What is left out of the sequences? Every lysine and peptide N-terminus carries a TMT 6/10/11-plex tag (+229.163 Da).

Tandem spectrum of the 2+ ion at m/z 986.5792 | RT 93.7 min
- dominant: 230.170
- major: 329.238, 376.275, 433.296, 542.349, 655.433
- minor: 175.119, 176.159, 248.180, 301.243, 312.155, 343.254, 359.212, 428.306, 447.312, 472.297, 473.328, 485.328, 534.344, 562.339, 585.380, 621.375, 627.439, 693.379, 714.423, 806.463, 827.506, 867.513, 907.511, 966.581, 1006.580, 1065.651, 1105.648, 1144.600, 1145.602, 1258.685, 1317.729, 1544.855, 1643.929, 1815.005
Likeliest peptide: VVGGLPDVVTIMEGK
Match probability: 0.99
Elemental formula: C83[13C]8H156N18[15N]2O25S | Monoisotopic mass: 1971.1480 Da | Precursor mass error: -2.1 ppm | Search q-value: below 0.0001 | Order taken from the database: P6-D7
Ions assigned:
376.275,y1
433.296,y2
562.339,y3
693.379,y4
806.463,y5
907.511,y6
1006.580,y7
1105.648,y8
1317.729,y10
1544.855,y13
1643.929,y14
329.238,b1
428.306,b2
485.328,b3
542.349,b4
655.433,b5
867.513,b7
966.581,b8
1065.651,b9
301.243,a1
627.439,a5
312.155,internal-PDV
230.170,whole tag

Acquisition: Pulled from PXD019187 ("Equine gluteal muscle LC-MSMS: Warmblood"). Origin (species): Equus caballus. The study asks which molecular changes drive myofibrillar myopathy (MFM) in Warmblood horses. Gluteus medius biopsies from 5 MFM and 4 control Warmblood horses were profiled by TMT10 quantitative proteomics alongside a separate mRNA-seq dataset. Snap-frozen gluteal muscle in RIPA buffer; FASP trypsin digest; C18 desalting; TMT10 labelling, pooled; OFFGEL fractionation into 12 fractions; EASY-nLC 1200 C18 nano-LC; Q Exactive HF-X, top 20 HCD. Conditions of this sample: strain: Warmblood; material: gluteus medius muscle; mixed groups: myofibrillar myopathy and control horses in one TMT10 set; extract: RIPA buffer protein extract, tryptic peptides. The digest was prepared with trypsin.